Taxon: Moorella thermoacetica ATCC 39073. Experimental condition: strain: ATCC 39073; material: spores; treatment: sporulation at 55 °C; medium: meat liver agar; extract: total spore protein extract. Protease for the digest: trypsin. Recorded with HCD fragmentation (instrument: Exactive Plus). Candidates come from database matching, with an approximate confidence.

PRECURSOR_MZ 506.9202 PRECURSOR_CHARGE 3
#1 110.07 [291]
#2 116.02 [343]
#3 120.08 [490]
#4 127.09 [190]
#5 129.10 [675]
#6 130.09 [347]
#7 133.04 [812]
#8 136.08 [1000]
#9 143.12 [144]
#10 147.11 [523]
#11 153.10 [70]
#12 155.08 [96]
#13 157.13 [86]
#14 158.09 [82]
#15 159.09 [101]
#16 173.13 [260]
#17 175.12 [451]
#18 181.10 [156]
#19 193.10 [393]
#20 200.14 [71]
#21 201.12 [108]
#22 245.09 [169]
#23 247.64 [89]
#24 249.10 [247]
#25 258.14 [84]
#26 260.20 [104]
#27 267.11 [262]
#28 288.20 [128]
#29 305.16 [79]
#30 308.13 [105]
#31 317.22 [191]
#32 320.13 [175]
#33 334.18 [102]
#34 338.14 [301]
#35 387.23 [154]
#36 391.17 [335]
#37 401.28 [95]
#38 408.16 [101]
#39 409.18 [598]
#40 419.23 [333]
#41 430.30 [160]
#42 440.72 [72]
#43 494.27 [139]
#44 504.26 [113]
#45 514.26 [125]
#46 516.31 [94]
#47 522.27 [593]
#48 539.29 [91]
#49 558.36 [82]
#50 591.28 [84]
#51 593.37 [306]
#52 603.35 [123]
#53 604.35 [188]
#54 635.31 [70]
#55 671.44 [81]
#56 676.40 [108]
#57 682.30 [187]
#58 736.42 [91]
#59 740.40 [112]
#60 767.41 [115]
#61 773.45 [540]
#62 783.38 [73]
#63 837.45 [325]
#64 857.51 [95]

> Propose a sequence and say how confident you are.
EHAALC(cam)PM(ox)YLGIK
Estimated confidence: firm, 99%
Also possible: none found

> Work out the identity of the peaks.
110.07 H immonium | 129.10 y1-H2O | 130.09 y1-NH3 | 133.04 C(cam) immonium | 136.08 Y immonium | 147.11 y1 | 245.09 int. PM(ox) | 249.10 b2-H2O | 260.20 y2 | 267.11 b2 | 317.22 y3 | 320.13 b3-H2O | 334.18 int. YLG | 338.14 b3 | 387.23 y7-CH4SO++ | 391.17 b4-H2O | 408.16 int. PM(ox)Y | 409.18 b4 | 419.23 y7++ | 430.30 y4 | 494.27 a5 | 504.26 b5-H2O | 522.27 b5 | 593.37 y5 | 676.40 y6-CH4SO | 682.30 b6 | 740.40 y6 | 773.45 y7-CH4SO | 837.45 y7

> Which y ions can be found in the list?
y1, y2, y3, y4, y5, y6 and y7.

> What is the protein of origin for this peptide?
Aconitase (Moth_1882, Q2RHA7), residues 536 to 548 (shared; other genes: 1).

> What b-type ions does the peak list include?
b2, b3, b4, b5 and b6.

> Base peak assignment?
The peak at m/z 136.08 comes from Y immonium, that is, the immonium ion of tyrosine.